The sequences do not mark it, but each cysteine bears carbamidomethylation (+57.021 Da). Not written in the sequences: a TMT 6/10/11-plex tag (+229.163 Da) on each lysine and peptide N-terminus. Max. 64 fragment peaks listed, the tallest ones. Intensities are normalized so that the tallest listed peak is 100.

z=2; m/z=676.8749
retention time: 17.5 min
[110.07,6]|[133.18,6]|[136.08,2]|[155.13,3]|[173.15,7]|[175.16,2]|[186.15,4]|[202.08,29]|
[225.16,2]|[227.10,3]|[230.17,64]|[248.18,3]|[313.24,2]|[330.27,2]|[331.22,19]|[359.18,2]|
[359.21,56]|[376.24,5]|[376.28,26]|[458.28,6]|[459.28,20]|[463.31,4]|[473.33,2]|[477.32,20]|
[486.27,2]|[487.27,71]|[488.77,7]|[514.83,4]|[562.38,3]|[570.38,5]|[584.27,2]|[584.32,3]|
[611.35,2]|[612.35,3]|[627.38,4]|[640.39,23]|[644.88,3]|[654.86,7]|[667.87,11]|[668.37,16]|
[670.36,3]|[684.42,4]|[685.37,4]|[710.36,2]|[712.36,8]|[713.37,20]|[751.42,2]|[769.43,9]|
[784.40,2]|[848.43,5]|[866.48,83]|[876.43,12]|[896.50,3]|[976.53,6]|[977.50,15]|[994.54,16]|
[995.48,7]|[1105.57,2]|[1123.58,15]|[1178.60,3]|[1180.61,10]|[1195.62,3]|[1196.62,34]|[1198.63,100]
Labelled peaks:
376.28 y1+ +K
477.32 y2+ +T
640.39 y3+ +Y
769.43 y4+ +E
866.48 y5+ +P
994.54 y6+ +Q
359.21 b1+ +E
487.27 b2+ +Q
584.32 b3+ +P
713.37 b4+ +E
876.43 b5+ +Y
751.42 y4-H2O+
976.53 y6-H2O+
488.77 y6-H2O++
331.22 a1+
459.28 a2+
685.37 a4+
848.43 a5+
667.87 precursor-H2O++
668.37 precursor-NH3++
227.10 int. PE
136.08 Imm-Y
230.17 tag ion
Top candidate: EQPEYTK (0.99)
PTMs: only the fixed ones; Precursor error: -2.7 ppm; Neutral mass: 1351.735 Da; Termini: one end was not made by the enzyme

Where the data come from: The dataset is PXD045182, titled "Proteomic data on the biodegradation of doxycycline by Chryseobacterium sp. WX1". The sample under study is from Chryseobacterium sp. P567. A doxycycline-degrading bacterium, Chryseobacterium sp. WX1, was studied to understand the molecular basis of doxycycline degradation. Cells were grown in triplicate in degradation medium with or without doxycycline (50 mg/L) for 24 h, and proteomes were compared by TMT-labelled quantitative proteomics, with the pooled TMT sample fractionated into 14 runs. The sample: strain: WX1; material: cells; time: 24 h; medium: doxycycline degradation medium. The protein sample was treated with trypsin for digestion. Instrument: Orbitrap Exploris 480; fragmentation: HCD.